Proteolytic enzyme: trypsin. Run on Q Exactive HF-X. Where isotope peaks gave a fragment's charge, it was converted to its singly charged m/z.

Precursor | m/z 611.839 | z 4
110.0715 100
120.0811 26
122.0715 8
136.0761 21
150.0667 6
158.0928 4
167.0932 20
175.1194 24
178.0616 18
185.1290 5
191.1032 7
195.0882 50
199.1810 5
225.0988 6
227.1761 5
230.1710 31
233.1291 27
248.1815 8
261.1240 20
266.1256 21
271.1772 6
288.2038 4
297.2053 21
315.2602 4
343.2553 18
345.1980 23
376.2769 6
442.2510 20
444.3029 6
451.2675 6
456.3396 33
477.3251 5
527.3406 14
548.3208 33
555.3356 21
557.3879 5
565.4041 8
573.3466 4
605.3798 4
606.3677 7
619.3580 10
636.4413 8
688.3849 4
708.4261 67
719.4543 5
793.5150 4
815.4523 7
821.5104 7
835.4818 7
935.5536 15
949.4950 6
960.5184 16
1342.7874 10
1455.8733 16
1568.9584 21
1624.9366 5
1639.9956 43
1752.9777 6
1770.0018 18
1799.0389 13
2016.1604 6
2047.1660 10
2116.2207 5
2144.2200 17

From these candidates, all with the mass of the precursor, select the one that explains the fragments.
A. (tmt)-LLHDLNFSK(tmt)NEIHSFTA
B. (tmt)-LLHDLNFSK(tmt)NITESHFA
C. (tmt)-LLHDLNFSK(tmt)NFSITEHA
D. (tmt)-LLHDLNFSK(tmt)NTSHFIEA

Option A. The counts of b and y ions that match are 8 for A, 6 for B, 6 for C and 6 for D.

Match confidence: 0.99
Fragment ions: 191.1032 is y2 +TA | 343.2553 is b1 +(tmt)-L | 456.3396 is b2 +L | 297.2053 is b3 2+ +H | 708.4261 is b4 +D | 821.5104 is b5 +L | 935.5536 is b6 +N | 1770.0018 is b11 | 1752.9777 is b11-NH3 | 315.2602 is a1 | 565.4041 is a3 | 793.5150 is a5 | 815.4523 is precursor 3+ | 688.3849 is internal-SK(tmt)NE | 110.0715 is immonium H | 120.0811 is immonium F | 230.1710 is tag ion